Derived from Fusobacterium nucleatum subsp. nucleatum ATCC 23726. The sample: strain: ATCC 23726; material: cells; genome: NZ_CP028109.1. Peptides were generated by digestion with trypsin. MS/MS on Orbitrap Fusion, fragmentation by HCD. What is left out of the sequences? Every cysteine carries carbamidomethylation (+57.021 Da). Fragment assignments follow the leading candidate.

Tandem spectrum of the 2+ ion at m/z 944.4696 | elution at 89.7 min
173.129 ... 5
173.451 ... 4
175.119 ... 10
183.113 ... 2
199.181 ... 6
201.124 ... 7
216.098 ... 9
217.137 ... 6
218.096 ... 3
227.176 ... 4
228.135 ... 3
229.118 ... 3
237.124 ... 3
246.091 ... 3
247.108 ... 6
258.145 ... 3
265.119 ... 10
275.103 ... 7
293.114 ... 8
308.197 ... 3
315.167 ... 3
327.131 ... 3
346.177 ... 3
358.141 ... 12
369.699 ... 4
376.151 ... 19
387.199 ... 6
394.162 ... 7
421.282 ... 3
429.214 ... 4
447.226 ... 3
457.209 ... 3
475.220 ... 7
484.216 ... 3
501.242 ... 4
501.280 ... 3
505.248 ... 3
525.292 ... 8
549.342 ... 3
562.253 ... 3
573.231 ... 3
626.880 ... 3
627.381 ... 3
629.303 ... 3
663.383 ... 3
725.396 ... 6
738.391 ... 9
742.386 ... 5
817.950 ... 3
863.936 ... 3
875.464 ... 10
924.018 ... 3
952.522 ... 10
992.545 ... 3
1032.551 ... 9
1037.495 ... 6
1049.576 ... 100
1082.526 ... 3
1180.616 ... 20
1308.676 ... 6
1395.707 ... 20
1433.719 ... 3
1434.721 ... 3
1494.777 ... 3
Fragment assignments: y1 +R = 175.119, y3 +PD = 387.199, y4 +N = 501.242, y5 +Q = 629.303, y6 +L = 742.386, y8 +PL = 952.522, y9 +P = 1049.576, y9++ = 525.292, y10 +M = 1180.616, y11 +Q = 1308.676, y12 +S = 1395.707, y13 +V = 1494.777, b2 +EY = 293.114, b3 +T = 394.162, y4-NH3 = 484.216, y9-NH3 = 1032.551, b2-H2O = 275.103, b3-H2O = 376.151, b4-H2O = 475.220, b5-H2O = 562.253, a2 = 265.119, internal-TV-CO = 173.129, internal-TV-H2O = 183.113, internal-LL-CO = 199.181, internal-TV = 201.124, internal-SQ = 216.098, internal-LL = 227.176, internal-PPL = 308.197, internal-VSQ = 315.167, internal-NPD = 327.131, internal-PPLL = 421.282, internal-PPLLQ = 549.342, internal-PPLLQN = 663.383
Candidate sequences:
#1 EYTVSQMPPLLQNPDR (firm)
Mods: none; Error: +2.6 ppm; Share of listed intensity explained: 71%; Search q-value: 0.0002; Protein: Oligoendopeptidase, M3 family (HMPREF0397_0887, D5RCF2); Position in protein: 155-170; Measured neutral mass: 1886.925 Da; Order not fixed by the main ion series: E1-Y2, P9-L10, P14-D15